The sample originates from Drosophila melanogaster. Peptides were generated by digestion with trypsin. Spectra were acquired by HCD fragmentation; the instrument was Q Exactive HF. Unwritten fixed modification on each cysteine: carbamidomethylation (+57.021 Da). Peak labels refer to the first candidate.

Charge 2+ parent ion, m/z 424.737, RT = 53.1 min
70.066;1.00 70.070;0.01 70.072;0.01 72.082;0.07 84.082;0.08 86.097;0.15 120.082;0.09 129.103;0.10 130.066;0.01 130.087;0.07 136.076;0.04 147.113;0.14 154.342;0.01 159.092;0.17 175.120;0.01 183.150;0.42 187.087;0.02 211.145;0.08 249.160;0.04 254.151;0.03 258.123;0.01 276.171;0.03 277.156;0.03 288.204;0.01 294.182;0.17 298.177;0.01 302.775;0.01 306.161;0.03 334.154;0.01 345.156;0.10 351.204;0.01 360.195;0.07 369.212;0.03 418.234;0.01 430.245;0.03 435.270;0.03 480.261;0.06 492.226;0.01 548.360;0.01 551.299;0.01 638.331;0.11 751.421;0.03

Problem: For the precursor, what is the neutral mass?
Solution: Multiplying (m/z − 1.00728) by 2 gives a neutral mass of 847.459 Da.

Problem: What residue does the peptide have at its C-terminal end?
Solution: K (lysine).

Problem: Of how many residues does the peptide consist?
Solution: Residue count: 7.

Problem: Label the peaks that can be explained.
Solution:
y1 147.113
y2 294.182
y3 480.261
y4 551.299
y5 638.331
y6 751.421
b2 211.145
b3 298.177
b4 369.212
y1-H2O 129.103
y1-NH3 130.087
y2-H2O 276.171
y2-NH3 277.156
b4-H2O 351.204
a2 183.150
internal AW 258.123
internal WF-CO 306.161
internal WF 334.154
internal SAW 345.156
internal SAWF 492.226
imm P 70.066
imm K-NH3 84.082
imm L/I 86.097
imm F 120.082
imm W 159.092

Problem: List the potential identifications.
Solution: PLSAWFK - 99%

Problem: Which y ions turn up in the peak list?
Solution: y1, y2, y3, y4, y5 and y6.

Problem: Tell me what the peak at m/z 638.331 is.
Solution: At m/z 638.331: y5, corresponding to the last 5 residues (SAWFK), charge 1+.